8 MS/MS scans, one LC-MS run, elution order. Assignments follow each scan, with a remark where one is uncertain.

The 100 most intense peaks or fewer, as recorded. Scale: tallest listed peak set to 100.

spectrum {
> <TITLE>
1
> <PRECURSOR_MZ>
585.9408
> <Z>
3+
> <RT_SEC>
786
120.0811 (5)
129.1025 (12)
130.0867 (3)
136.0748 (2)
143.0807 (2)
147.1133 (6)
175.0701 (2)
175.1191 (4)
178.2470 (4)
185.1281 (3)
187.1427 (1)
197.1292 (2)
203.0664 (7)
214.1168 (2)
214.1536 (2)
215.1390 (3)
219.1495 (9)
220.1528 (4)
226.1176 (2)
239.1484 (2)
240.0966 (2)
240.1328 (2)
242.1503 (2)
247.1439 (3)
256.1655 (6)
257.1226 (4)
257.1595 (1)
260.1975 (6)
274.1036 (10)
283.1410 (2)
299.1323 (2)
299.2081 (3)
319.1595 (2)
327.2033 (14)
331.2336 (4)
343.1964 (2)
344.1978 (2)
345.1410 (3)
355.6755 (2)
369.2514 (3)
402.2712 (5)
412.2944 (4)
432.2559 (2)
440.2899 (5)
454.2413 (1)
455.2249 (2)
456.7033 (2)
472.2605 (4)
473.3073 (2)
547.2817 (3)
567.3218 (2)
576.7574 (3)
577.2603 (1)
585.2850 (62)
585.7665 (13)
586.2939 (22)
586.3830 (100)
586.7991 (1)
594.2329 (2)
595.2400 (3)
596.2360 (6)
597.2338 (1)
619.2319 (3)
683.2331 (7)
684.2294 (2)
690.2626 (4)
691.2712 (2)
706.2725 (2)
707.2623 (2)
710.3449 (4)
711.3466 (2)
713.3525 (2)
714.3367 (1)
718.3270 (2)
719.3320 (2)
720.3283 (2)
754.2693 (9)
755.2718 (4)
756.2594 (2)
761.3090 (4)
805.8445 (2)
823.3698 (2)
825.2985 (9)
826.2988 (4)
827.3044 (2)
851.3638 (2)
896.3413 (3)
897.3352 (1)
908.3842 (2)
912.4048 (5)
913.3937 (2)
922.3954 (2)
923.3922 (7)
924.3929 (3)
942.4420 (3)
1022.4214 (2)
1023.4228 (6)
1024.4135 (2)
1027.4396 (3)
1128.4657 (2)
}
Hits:
1. KQIEETDSDYDREK (confidence 99%)
Theoretical neutral mass: 1754.7959 Da; Bonds covered: 8 of 13; Residues the ladder does not order: K1-Q2, I3-E5, S8-D9, R12-E13
Labelled peaks: 120.08 b2-H2O²⁺ | 129.10 y1-H2O | 130.09 y1-NH3 | 136.07 Y immonium | 147.11 y1 | 239.15 b2-H2O | 240.13 b2-NH3 | 257.16 b2 | 355.68 y5²⁺ | 432.26 y3 | 456.70 y7²⁺ | 547.28 y4 | 710.34 y5 | 711.35 y5+i | 805.84 y13-NH3²⁺ | 912.40 y7 | 1027.44 y8 | 1128.47 y9

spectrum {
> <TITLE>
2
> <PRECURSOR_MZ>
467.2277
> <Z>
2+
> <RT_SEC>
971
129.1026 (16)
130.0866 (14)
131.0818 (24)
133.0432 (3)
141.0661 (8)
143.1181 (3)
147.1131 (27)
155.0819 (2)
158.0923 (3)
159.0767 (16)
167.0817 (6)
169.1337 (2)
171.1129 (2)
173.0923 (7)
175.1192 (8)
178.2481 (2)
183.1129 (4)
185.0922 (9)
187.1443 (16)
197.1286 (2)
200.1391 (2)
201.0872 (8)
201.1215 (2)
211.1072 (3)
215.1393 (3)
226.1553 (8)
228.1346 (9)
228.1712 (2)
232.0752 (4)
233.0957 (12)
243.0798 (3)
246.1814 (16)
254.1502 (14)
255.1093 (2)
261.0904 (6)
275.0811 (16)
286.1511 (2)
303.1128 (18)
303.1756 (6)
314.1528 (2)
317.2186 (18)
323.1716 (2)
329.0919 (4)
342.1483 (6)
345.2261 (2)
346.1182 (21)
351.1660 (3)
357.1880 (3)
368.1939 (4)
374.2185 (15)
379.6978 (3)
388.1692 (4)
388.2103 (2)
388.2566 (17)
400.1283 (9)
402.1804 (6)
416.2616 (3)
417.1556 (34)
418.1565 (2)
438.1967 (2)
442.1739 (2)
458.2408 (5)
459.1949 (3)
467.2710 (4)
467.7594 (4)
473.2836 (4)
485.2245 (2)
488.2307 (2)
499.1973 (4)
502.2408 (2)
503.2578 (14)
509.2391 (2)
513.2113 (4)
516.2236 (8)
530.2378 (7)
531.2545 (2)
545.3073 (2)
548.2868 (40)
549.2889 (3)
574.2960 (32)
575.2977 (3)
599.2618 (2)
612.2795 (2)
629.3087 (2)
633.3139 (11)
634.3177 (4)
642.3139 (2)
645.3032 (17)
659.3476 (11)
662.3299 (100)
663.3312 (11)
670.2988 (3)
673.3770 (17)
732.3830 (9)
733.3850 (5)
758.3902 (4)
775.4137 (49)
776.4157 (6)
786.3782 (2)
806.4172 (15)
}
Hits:
1. EMVAEAGAR (confidence 90%)
Theoretical neutral mass: 932.4386 Da; Bonds covered: 6 of 8; Residues the ladder does not order: E1-M2, G7-A8
Labelled peaks: 158.09 y1-NH3 | 175.12 y1 | 233.10 a2 | 243.08 b2-H2O | 261.09 b2 | 286.15 y3-NH3 | 303.18 y3 | 342.15 b3-H2O | 357.19 y4-NH3 | 374.22 y4 | 503.26 y5 | 574.30 y6 | 575.30 y6+i
Further peaks fit a co-eluting peptide: GTLNC[Carbamidomethyl]AAVK [z=2] - 147.11 y1 | 159.08 b2 | 246.18 y2 | 317.22 y3 | 388.26 y4 | 548.29 y5 | 662.33 y6 | 775.41 y7

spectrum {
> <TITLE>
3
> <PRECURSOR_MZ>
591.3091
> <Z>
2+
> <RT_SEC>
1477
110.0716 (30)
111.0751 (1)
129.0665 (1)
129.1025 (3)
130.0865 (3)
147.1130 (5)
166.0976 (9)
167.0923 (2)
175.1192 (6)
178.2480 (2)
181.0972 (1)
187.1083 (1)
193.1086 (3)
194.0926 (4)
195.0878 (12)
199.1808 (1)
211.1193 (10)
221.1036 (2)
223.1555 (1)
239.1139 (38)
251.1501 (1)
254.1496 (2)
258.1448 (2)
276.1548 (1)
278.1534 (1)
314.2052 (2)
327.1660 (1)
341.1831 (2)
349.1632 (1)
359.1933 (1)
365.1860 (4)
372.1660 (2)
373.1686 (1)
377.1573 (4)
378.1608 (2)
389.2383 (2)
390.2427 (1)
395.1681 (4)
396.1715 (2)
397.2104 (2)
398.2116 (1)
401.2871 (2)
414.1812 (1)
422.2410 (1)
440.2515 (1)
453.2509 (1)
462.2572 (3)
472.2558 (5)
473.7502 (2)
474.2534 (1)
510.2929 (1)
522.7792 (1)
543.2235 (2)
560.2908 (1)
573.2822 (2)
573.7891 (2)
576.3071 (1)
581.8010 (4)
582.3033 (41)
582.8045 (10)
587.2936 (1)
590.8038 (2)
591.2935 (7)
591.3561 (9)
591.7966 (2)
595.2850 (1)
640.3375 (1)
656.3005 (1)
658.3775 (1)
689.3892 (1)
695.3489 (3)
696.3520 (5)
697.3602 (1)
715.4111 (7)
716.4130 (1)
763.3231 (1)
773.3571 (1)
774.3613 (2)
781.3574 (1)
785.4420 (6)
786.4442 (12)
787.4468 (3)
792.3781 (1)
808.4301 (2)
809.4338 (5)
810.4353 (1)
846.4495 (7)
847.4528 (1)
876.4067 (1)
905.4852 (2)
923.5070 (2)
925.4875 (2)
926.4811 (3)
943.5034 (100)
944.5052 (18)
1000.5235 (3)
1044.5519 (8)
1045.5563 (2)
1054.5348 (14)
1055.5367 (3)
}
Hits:
1. HTPMGQEILR (confidence 99%)
Theoretical neutral mass: 1180.6023 Da; Bonds covered: 6 of 9; Residues the ladder does not order: G5-E7
Labelled peaks: 110.07 H immonium | 111.08 H immonium+i | 175.12 y1 | 211.12 a2 | 221.10 b2-H2O | 239.11 b2 | 401.29 y3 | 414.18 PMGQ internal | 472.26 y8²⁺ | 522.78 y9²⁺ | 543.22 PMGQE internal | 582.30 precursor-H2O²⁺ | 582.80 precursor-H2O²⁺+i | 715.41 y6 | 716.41 y6+i | 763.32 b7-H2O | 846.45 y7 | 847.45 y7+i | 876.41 b8-H2O | 925.49 y8-H2O | 926.48 y8-NH3 | 943.50 y8 | 944.51 y8+i | 1044.55 y9 | 1045.56 y9+i

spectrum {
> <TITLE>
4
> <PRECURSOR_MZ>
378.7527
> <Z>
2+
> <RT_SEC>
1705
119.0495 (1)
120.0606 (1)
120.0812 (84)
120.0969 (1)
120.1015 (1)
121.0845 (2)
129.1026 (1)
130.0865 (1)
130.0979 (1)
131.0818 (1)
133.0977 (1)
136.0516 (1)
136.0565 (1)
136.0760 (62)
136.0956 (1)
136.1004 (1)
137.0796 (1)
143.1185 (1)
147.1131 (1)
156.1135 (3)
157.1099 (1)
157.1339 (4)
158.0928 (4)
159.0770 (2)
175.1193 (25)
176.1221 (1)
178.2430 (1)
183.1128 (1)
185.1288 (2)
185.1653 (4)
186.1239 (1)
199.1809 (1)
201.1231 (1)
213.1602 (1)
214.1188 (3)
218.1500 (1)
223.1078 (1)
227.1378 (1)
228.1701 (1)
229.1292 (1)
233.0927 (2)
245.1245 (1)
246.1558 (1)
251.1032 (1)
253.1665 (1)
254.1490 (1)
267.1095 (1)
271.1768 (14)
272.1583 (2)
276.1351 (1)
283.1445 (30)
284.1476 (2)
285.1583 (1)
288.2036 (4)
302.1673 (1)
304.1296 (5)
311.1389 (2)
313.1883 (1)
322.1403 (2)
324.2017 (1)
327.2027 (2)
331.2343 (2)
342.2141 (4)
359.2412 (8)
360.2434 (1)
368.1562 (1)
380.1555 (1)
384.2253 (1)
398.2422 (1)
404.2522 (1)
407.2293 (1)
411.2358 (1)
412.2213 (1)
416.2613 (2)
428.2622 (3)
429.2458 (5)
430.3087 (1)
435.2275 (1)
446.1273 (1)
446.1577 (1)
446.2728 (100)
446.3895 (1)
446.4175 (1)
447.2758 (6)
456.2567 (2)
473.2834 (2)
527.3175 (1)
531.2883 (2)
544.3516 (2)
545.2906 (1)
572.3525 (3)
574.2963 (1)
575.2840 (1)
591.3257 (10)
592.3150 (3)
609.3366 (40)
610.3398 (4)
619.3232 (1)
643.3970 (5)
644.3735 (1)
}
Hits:
1. IVNVLAK (confidence 90%)
Theoretical neutral mass: 755.4905 Da; Bonds covered: 5 of 6; Residues the ladder does not order: I1-V2
Labelled peaks: 129.10 y1-H2O | 130.09 y1-NH3 | 147.11 y1 | 185.17 a2 | 201.12 y2-NH3 | 213.16 b2 | 218.15 y2 | 327.20 b3 | 331.23 y3 | 527.32 y5-NH3 | 544.35 y5

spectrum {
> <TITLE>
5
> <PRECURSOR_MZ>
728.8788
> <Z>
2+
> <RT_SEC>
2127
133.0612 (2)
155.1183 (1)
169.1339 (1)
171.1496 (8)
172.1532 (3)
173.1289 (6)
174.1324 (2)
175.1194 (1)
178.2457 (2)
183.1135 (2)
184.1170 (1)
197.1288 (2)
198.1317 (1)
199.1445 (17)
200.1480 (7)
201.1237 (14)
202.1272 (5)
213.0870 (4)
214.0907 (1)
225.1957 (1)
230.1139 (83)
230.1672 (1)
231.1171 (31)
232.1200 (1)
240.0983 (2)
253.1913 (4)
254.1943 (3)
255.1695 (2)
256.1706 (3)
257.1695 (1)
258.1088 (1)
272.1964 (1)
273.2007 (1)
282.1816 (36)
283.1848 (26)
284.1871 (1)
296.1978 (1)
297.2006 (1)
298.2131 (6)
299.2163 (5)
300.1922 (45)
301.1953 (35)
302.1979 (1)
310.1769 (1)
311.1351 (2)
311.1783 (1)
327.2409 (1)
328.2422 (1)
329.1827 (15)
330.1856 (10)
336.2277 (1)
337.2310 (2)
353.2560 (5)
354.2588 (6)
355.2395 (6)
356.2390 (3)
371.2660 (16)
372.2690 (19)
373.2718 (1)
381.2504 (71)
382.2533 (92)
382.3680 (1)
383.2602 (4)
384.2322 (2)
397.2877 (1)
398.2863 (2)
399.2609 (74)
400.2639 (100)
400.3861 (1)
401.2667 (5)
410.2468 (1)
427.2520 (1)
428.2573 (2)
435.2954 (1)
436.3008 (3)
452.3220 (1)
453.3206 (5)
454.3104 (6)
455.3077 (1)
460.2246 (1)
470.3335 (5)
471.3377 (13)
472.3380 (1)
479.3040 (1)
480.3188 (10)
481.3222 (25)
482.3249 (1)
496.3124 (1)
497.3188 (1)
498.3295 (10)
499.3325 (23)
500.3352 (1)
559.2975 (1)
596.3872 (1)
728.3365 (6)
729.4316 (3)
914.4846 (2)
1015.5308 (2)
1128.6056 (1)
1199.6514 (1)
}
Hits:
1. EQALTGQGLVGNNR (confidence 60%)
Labelled peaks: 175.12 y1 | 230.11 a2 | 231.12 a2+i | 232.12 a2+2i | 240.10 b2-H2O | 258.11 b2 | 311.14 b3-H2O | 460.22 y4 | 559.30 y5 | 914.48 y9 | 1015.53 y10 | 1128.61 y11 | 1199.65 y12

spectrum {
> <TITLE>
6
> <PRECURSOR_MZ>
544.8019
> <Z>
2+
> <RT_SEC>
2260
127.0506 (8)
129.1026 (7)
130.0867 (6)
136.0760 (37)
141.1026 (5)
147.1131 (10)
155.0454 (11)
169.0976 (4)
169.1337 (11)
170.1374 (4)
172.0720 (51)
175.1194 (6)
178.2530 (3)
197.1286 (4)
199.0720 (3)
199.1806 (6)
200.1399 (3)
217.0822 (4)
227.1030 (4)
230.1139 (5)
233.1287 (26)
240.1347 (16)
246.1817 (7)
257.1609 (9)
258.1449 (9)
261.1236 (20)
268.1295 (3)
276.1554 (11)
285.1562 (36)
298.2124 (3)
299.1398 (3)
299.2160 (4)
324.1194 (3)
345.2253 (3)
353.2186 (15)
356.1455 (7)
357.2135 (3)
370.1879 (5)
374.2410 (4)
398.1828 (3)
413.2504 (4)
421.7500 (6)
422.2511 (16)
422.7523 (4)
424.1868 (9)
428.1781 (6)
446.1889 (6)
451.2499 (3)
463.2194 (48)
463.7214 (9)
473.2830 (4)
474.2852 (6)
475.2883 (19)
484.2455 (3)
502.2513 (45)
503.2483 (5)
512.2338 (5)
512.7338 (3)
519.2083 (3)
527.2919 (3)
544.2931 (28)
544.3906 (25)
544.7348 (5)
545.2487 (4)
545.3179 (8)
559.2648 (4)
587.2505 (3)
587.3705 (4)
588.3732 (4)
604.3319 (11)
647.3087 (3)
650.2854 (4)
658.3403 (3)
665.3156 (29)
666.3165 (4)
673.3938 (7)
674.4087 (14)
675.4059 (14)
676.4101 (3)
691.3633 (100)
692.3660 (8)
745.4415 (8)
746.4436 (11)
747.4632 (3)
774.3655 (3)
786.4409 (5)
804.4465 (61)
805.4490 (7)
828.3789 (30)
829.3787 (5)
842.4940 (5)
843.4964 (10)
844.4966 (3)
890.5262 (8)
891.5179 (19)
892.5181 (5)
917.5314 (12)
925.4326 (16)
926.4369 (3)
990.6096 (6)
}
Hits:
1. GNLLSETQVK (confidence 99%)
Theoretical neutral mass: 1087.5873 Da; Bonds covered: 8 of 9; Residues the ladder does not order: G1-N2
Labelled peaks: 129.10 y1-H2O | 130.09 y1-NH3 | 147.11 y1 | 155.05 b2-NH3 | 172.07 b2 | 246.18 y2 | 257.16 a3 | 268.13 b3-NH3 | 285.16 b3 | 357.21 y3-NH3 | 374.24 y3 | 446.19 SETQ internal | 475.29 y4 | 604.33 y5 | 691.36 y6 | 692.37 y6+i | 786.44 y7-H2O | 804.45 y7 | 805.45 y7+i | 917.53 y8
Further peaks fit a co-eluting peptide: YPYYPEEK [z=2] - 261.12 b2 | 276.16 y2 | 424.19 b3 | 502.25 y4 | 587.25 b4 | 665.32 y5 | 828.38 y6 | 925.43 y7

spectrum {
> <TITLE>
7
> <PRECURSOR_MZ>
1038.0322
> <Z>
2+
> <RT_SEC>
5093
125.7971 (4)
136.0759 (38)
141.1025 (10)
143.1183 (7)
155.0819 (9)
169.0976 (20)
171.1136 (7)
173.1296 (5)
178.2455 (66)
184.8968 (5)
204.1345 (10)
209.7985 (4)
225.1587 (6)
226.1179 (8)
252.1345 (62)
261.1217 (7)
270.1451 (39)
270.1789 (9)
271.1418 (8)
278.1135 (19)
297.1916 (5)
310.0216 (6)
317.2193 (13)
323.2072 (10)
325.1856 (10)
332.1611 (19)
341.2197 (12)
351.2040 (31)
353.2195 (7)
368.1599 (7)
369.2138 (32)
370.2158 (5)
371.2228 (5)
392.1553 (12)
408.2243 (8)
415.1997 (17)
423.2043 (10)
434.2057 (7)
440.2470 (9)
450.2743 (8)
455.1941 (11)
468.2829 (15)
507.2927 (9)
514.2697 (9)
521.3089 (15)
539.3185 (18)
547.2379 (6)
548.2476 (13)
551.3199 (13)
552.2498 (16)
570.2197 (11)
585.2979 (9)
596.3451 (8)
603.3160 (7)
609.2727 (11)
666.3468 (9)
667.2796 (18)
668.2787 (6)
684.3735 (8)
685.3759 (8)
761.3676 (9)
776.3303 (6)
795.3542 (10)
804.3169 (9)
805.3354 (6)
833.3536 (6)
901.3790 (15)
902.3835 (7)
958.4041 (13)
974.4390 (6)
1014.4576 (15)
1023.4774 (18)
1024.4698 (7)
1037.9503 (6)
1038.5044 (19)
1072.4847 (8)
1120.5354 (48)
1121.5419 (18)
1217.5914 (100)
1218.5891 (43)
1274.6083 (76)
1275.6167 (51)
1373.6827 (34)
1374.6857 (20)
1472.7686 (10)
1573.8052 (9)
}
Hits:
1. AVYPATVVGPPPMEDAYLGK (confidence 99%)
Theoretical neutral mass: 2074.0445 Da; Bonds covered: 12 of 19; Residues the ladder does not order: A1-V2, Y3-A5, P12-E14, A16-Y17, G19-K20
Labelled peaks: 136.08 Y immonium | 143.12 a2 | 171.11 b2 | 204.13 y2 | 252.13 GPP internal | 270.15 PAT internal | 317.22 y3 | 332.16 YPA internal | 351.20 VGPP internal | 353.22 VVGP internal | 369.21 PATV internal | 370.22 PATV internal+i | 423.20 PPPM internal | 455.19 PPME internal | 468.28 PATVV internal | 551.32 y5 | 552.25 PPPME internal | 585.30 b6-H2O | 603.32 b6 | 666.35 y6 | 667.28 PPPMED internal | 668.28 PPPMED internal+i | 684.37 b7-H2O | 1023.48 y9 | 1120.54 y10 | 1121.54 y10+i | 1217.59 y11 | 1218.59 y11+i | 1274.61 y12 | 1275.62 y12+i | 1373.68 y13 | 1374.69 y13+i | 1573.81 y15

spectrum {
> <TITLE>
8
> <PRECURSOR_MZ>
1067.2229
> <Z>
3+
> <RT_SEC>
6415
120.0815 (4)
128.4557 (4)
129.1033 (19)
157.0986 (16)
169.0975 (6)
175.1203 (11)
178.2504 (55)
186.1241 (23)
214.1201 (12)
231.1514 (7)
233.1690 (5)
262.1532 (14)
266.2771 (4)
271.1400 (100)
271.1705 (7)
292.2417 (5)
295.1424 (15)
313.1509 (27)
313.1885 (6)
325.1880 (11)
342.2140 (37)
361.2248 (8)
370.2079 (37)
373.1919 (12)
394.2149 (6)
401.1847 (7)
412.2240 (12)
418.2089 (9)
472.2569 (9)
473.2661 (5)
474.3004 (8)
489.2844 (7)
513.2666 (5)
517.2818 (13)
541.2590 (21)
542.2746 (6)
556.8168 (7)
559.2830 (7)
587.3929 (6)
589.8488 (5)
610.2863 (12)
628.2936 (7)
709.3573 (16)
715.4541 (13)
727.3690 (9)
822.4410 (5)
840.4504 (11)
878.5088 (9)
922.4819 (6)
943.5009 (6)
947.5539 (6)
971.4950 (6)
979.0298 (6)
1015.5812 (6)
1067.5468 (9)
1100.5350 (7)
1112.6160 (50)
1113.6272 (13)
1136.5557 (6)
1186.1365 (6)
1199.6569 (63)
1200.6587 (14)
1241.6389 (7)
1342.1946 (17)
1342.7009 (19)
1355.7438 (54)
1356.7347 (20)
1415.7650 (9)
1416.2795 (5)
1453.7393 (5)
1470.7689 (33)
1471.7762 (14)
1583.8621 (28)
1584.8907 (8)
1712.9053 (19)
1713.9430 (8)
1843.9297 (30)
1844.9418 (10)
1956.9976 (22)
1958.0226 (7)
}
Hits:
1. GVNVFPSQVESVLMEIDGVSPHYQLIVSR (confidence 99%)
Theoretical neutral mass: 3198.6383 Da; Bonds covered: 21 of 28; Residues the ladder does not order: G1-V2, P6-Q8, V9-V12, G18-V19
Labelled peaks: 120.08 F immonium | 129.10 a2 | 157.10 b2 | 175.12 y1 | 186.12 VN-CO internal | 214.12 VN internal | 262.15 y2 | 271.14 b3 | 295.14 PSQ-H2O internal | 313.15 PSQ internal | 313.19 VNV internal | 342.21 a4 | 361.22 y3 | 370.21 b4 | 412.22 PSQV internal | 474.30 y4 | 489.28 a5 | 517.28 b5 | 542.27 HYQL internal | 556.82 y9²⁺ | 587.39 y5 | 628.29 PSQVES internal | 715.45 y6 | 727.37 y13-NH3²⁺ | 878.51 y7 | 922.48 y16²⁺ | 979.03 y17²⁺ | 1015.58 y8 | 1112.62 y9 | 1113.63 y9+i | 1186.14 y21²⁺ | 1199.66 y10 | 1200.66 y10+i | 1241.64 y22-NH3²⁺ | 1342.19 y24²⁺ | 1342.70 y24²⁺+i | 1355.74 y12 | 1453.74 y13-NH3 | 1470.77 y13 | 1471.78 y13+i | 1583.86 y14 | 1712.91 y15 | 1843.93 y16 | 1844.94 y16+i | 1957.00 y17

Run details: Source organism: Moorella thermoacetica ATCC 39073. For digestion, trypsin was used. Instrument: Orbitrap Fusion Lumos; fragmentation: HCD.